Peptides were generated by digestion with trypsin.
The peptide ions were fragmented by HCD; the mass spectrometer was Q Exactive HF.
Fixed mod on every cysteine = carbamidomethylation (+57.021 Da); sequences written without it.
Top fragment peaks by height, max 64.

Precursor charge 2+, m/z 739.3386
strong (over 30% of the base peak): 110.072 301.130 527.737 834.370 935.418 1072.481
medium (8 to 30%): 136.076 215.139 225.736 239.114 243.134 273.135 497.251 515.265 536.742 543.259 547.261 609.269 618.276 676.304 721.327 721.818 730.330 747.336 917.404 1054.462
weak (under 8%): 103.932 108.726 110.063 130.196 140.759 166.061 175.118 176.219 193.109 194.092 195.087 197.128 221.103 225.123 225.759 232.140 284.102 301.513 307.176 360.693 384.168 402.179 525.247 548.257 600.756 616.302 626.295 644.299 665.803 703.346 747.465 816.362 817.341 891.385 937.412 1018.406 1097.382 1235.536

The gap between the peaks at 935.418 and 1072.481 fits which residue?
It works out to 137.063, which fits histidine (H) (residue mass 137.059).

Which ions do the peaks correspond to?
175.118 (y1), 232.140 (y2), 547.261 (y5), 676.304 (y6), 747.336 (y7), 834.370 (y8), 935.418 (y9), 1072.481 (y10), 536.742 (y10(2+)), 1235.536 (y11), 618.276 (y11(2+)), 243.134 (b2), 543.259 (b4), 644.299 (b5), 816.362 (y8-H2O), 817.341 (y8-NH3), 917.404 (y9-H2O), 1054.462 (y10-H2O), 527.737 (y10-H2O(2+)), 609.269 (y11-H2O(2+)), 665.803 (y12-H2O(2+)), 225.123 (b2-H2O), 525.247 (b4-H2O), 626.295 (b5-H2O), 215.139 (a2), 515.265 (a4), 730.330 (prec-H2O(2+)), 221.103 (internal-HT-H2O), 239.114 (internal-HT), 273.135 (internal-YH-CO), 301.130 (internal-YH), 384.168 (internal-YHT-H2O), 402.179 (internal-YHT), 110.072 (H immonium), 136.076 (Y immonium)

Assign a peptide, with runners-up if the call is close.
ELYHTSAESNNGR
Confidence: 99%

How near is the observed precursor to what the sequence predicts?
A theoretical m/z of 739.3369 puts the error at +2.2 ppm.